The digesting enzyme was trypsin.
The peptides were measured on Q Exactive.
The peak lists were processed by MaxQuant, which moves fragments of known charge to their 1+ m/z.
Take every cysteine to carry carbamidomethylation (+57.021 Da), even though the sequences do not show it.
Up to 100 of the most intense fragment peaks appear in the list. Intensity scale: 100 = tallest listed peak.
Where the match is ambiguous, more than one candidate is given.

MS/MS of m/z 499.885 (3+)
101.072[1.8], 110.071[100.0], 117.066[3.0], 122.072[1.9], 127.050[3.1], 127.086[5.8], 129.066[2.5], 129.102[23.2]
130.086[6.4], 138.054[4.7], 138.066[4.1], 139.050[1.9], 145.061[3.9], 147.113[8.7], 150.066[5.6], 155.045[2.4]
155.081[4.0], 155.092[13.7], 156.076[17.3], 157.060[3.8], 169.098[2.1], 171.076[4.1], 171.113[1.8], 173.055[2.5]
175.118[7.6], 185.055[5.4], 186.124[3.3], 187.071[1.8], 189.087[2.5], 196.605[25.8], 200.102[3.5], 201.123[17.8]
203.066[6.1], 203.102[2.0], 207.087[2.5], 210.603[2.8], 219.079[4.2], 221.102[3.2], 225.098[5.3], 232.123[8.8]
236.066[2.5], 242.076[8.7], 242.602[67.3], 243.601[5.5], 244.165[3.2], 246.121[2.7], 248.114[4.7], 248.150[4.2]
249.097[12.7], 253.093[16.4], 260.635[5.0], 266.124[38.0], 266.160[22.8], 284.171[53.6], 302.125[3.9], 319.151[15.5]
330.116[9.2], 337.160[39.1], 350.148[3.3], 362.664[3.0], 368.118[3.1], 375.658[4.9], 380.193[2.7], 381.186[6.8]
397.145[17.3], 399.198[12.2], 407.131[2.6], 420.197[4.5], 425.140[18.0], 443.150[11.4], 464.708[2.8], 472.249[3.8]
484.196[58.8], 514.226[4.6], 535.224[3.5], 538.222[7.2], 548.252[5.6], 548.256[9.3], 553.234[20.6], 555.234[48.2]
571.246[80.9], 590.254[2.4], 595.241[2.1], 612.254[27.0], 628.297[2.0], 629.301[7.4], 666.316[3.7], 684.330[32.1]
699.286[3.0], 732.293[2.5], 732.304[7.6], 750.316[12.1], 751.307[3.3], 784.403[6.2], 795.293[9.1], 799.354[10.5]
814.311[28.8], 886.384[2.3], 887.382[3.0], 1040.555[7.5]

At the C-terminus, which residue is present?
Lysine, K.

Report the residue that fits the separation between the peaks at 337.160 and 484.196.
Gap: 147.036 | Match: methionine (M) with oxidation | Residue mass: 147.035

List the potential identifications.
HQAM[Oxidation]AGSDIGDDHK
Confidence: 99%

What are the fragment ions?
101.07,imm Q
110.07,imm H
117.07,int. GS-CO
127.05,int. GS-H2O
129.07,int. AG
129.10,y1-H2O
130.09,y1-NH3
145.06,int. GS
147.11,y1
171.11,int. IG
173.06,int. GD
185.06,int. SD-H2O
200.10,y3(2+)
203.07,int. SD
219.08,int. AM[Oxidation]
225.10,int. DH-CO
242.60,b4(2+)
248.11,b2-H2O
249.10,b2-NH3
253.09,int. DH
266.12,b2
266.16,y2-H2O
284.17,y2
319.15,b3-H2O
337.16,b3
350.15,b7(2+)
368.12,int. DDH
381.19,y3-H2O
399.20,y3
420.20,b4-CH4SO
425.14,int. GDDH
484.20,b4
514.23,y4
548.26,b6-CH4SO
553.23,y5-H2O
555.23,b5
571.25,y5
612.25,b6
666.32,y6-H2O
684.33,y6
699.29,b7
750.32,b8-CH4SO
799.35,y7
814.31,b8
886.38,y8